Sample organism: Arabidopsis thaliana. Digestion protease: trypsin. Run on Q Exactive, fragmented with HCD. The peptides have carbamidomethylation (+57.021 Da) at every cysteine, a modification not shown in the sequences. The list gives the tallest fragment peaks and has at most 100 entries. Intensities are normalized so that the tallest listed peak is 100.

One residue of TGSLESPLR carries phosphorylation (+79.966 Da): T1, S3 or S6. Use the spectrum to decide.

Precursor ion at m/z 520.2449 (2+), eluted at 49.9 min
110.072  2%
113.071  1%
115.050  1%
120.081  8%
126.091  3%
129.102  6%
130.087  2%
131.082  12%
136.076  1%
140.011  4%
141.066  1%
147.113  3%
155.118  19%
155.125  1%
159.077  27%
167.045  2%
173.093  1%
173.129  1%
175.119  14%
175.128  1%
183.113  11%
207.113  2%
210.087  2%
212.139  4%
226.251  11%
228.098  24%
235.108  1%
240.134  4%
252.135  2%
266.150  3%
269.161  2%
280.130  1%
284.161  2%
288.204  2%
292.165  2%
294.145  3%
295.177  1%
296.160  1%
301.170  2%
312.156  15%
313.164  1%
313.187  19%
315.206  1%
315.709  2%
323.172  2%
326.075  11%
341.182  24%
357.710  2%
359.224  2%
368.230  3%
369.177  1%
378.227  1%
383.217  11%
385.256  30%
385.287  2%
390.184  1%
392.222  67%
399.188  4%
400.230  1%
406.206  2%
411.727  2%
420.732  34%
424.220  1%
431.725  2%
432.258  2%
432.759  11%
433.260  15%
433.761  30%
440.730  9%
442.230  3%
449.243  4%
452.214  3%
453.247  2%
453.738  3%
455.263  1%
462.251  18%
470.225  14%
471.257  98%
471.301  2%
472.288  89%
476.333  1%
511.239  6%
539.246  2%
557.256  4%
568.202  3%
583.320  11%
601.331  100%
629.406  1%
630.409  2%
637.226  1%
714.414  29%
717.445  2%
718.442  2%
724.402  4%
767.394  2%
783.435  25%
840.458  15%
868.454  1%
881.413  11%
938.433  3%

b2 at 159.077, y7 at 881.413 and y8 at 938.433 will fit S3 but will not fit T1. Ion(s) y4 at 472.288, y5 at 601.331 and y6 at 714.414: match for S3, no match for S6. site: S3 | peptide: TGS[+79.9663]LESPLR.

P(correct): 99%
Peak assignments: 601.331 y5, 471.257 p-H3PO4++, 472.288 y4, 392.222 y7-H3PO4++, 420.732 y8-H3PO4++, 385.256 y3, 714.414 y6, 159.077 b2, 783.435 y7-H3PO4, 228.098 b3-H3PO4, 341.182 b4-H3PO4, 840.458 y8-H3PO4, 175.119 y1, 470.225 b5-H3PO4, 131.082 a2, 583.320 y5-H2O, 326.075 b3, 881.413 y7, 511.239 p-H2O++, 557.256 b6-H3PO4, 938.433 y8, 568.202 b5, 368.230 y3-NH3, 288.204 y2, 301.170 y5++, 767.394 b8-H3PO4, 357.710 y6++, 292.165 y5-H2O++, 141.066 b2-H2O, 455.263 y4-NH3, 637.226 b6-H2O